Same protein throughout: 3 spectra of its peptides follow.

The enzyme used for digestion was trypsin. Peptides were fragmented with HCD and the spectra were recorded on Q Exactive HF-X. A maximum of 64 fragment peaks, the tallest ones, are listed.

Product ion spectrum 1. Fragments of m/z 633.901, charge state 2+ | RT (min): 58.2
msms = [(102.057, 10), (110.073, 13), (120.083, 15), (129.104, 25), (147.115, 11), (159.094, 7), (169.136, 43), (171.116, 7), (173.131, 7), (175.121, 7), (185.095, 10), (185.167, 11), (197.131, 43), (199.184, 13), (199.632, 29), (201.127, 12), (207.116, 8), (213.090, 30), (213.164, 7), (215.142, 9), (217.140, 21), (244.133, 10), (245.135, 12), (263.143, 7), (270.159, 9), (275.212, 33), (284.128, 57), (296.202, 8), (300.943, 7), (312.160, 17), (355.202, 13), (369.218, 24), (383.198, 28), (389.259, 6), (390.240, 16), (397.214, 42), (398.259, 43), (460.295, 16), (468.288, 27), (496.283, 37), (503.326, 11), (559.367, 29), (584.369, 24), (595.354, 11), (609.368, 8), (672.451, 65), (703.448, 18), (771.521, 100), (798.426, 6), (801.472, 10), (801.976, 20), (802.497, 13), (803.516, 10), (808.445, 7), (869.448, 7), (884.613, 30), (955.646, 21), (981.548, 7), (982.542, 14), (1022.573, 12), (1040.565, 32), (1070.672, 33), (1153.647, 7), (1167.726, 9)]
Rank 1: VPDAIVIVATIR
Est. probability: 0.99
Fragment assignments: 771.521 y7; 672.451 y6; 284.128 int(PDA); 197.131 b2; 169.136 a2; 397.214 int(PDAI); 496.283 b5; 1070.672 y10; 884.613 y8; 559.367 y5; 383.198 b4; 468.288 a5; 584.369 y11 2+; 955.646 y9; 312.160 b3; 460.295 y4; 355.202 a4; 595.354 b6; 1167.726 y11; 609.368 int(PDAIVI); 175.121 y1; 389.259 y3
Another precursor seems to contribute: VPVPTGSLTELVTVLDKK/3 at m/z 632.71, with 147.115 y1; 275.212 y2; 296.202 b3; 390.240 y3; 503.326 y4; 703.448 y6

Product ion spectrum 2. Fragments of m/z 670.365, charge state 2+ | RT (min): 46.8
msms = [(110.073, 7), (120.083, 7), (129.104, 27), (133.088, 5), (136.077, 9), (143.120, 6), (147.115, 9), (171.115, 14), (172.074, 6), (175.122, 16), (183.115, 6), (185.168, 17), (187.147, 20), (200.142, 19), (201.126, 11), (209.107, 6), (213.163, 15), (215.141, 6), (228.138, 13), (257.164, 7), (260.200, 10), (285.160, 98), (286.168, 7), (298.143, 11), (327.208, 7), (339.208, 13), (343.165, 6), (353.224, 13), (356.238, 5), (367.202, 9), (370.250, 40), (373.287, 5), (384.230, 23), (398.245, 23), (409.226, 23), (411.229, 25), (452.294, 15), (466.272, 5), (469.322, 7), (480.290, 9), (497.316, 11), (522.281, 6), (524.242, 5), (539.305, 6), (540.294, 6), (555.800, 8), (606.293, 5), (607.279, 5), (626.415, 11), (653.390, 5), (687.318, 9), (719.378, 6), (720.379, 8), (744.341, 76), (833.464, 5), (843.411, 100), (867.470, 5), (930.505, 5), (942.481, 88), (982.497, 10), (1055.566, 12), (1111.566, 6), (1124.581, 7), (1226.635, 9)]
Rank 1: IGNIVVGYDYAR
Est. probability: 0.99
Fragment assignments: 843.411 y7; 285.160 b3; 942.481 y8; 744.341 y6; 370.250 a4; 384.230 int(GNIV); 398.245 b4; 409.226 y3; 200.142 int(NI-CO); 185.168 int(IV-CO); 175.122 y1; 213.163 int(IV); 171.115 b2; 228.138 int(NI); 1055.566 y9; 497.316 b5; 136.077 imm. Y; 1226.635 y11; 687.318 y5; 480.290 b5-NH3; 469.322 a5; 257.164 a3; 327.208 int(NIV); 172.074 int(GN); 143.120 a2

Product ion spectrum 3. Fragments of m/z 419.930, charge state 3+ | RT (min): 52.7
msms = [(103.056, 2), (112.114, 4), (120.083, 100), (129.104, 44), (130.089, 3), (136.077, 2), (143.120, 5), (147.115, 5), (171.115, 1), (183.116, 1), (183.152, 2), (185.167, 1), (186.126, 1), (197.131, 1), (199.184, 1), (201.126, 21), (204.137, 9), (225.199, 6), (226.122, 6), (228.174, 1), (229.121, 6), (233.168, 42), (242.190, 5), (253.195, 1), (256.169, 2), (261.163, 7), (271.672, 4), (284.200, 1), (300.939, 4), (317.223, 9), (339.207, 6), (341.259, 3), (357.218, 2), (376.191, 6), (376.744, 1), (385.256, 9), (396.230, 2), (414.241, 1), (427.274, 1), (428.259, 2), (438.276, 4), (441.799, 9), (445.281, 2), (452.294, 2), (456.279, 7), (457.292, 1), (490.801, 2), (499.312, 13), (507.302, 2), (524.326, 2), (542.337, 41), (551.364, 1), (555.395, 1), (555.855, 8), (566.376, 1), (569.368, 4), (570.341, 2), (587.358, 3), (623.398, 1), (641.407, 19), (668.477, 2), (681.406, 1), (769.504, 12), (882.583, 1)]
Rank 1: FLDIKVPQLGK
Est. probability: 0.99
Fragment assignments: 120.083 imm. F; 129.104 y1-H2O; 233.168 a2; 542.337 y5; 201.126 int(LD-CO); 641.407 y6; 499.312 y9 2+; 769.504 y7; 204.137 y2; 385.256 y7 2+; 317.223 y3; 441.799 y8 2+; 555.855 y10 2+; 261.163 b2; 226.122 int(PQ); 229.121 int(LD); 376.191 b3; 339.207 int(PQL); 242.190 int(IK); 147.115 y1; 143.120 int(LG-CO); 271.672 y5 2+; 438.276 int(VPQL); 130.089 y1-NH3; 341.259 int(IKV); 357.218 int(DIK); 445.281 y4; 490.801 y9-NH3 2+; 396.230 int(PQLG); 428.259 y4-NH3; 186.126 y2-H2O; 197.131 int(VP); 376.744 y7-NH3 2+; 228.174 int(KV); 171.115 int(LG); 427.274 y4-H2O; 882.583 y8

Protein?
Formate--tetrahydrofolate ligase (fhs, A0A2X0RNJ5, Brochothrix thermosphacta).

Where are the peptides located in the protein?
IGNIVVGYDYAR (221-232), FLDIKVPQLGK (312-322), VPDAIVIVATIR (323-334).

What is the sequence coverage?
35 of 558 residues (6%).